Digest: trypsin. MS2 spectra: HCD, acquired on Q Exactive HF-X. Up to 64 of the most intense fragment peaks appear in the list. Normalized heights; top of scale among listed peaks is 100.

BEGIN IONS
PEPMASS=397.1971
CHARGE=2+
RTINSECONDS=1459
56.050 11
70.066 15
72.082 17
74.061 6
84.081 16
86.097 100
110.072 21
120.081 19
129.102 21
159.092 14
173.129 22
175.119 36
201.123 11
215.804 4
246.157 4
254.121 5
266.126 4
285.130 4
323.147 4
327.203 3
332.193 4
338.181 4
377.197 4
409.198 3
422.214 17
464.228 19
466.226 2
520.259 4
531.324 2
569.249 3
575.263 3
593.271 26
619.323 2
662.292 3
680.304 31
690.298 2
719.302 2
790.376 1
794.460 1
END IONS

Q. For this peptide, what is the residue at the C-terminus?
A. Arginine [R].

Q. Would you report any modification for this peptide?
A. No reportable modification.

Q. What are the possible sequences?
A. LSESMAR [99%]

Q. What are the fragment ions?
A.
86.097: immonium L/I
173.129: a2
175.119: y1
201.123: b2
246.157: y2
377.197: y3
464.228: y4
575.263: y5-H2O
593.271: y5
662.292: y6-H2O
680.304: y6